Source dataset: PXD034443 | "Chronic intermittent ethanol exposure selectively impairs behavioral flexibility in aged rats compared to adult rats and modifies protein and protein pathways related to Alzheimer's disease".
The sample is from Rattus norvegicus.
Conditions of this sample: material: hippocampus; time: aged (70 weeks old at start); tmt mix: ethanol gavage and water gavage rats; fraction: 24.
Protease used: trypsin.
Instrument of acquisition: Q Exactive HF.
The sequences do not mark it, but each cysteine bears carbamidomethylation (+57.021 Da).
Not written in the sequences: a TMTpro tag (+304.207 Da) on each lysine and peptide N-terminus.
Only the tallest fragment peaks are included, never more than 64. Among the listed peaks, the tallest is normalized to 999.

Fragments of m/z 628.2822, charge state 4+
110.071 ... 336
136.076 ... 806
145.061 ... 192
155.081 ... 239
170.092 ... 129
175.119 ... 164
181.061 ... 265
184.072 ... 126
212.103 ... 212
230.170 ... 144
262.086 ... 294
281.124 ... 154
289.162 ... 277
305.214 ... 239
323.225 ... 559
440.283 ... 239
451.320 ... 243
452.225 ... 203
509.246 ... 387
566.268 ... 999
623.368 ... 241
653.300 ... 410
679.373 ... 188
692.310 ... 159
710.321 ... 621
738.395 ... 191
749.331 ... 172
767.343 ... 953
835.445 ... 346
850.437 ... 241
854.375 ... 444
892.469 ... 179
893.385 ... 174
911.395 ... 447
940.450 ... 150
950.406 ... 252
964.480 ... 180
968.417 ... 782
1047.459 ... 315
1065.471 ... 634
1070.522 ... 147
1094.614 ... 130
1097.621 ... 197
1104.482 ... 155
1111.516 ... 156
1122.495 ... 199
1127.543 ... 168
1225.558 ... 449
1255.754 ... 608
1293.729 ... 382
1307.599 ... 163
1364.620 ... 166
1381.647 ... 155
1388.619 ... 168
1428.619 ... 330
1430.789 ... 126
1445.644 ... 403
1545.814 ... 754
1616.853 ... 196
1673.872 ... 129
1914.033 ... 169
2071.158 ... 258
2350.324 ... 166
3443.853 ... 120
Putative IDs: {"NM(ox)GGPYGGGNYGPGGSGGSGGYGGR": "high"}
Modified residues: oxidation on M2 | Chemical formula: C98[13C]7H153N31[15N]2O37S | Calculated mass: 2509.1001 Da | Error: -0.2 ppm | Matched intensity: 60% | Bonds covered: 16 of 24 | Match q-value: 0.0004 | Source protein: Heterogeneous nuclear ribonucleoproteins A2/B1 (Hnrnpa2b1, A7VJC2) | Protein positions: 326-350 | Organism: Rattus norvegicus | Measured neutral mass: 2509.100 Da | Order not shown by the fragments: N1-Y6
Fragment matches: 566.268: y6 | 767.343: y9 | 136.076: immonium Y | 968.417: y12 | 1065.471: y13 | 710.321: y8 | 1225.558: b10 | 911.395: y11 | 854.375: y10 | 653.300: y7 | 1445.644: b12 | 509.246: y5 | 1428.619: b12-NH3 | 1047.459: y13-H2O | 262.086: internal-M(ox)GG | 289.162: y3 | 950.406: y12-H2O | 155.081: internal-GP | 305.214: cleaved tag | 212.103: internal-GGP | 452.225: y4 | 1122.495: y14 | 145.061: internal-GS | 893.385: y11-H2O | 749.331: y9-H2O | 1388.619: b11 | 175.119: y1 | 692.310: y8-H2O | 1111.516: b9 | 1381.647: b12-CH4SO | 1104.482: y14-H2O | 940.450: b6